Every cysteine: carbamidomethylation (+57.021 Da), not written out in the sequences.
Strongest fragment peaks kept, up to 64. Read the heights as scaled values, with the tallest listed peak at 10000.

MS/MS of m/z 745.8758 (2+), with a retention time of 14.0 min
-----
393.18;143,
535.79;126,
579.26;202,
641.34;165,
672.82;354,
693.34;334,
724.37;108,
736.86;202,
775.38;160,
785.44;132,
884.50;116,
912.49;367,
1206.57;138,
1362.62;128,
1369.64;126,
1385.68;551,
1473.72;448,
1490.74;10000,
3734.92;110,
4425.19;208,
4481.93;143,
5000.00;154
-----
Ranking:
1. KRPETNSVWMDK: probable
Modified residues: none | Elemental formula: C64H103N19O20S | Calculated monoisotopic mass: 1489.7347 Da | Share of listed intensity explained: 79% | Cleavages seen: 4 of 11 | Measured neutral mass: 1489.737 Da | Residues whose order the peaks leave open: K1-R2, P3-V8, M10-D11
Ions assigned:
- y3, 393.18
- y4, 579.26
- y10, 1206.57
- b8, 912.49
- b11(2+), 672.82
- a8, 884.50
- p, 1490.74

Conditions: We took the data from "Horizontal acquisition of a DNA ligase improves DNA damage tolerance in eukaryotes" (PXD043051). organism=Adineta vaga. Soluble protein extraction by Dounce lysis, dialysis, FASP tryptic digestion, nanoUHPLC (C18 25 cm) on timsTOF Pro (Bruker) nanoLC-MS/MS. The sample: material: whole animal soluble protein extract. Digestion enzyme: trypsin. The instrument used was timsTOF Pro.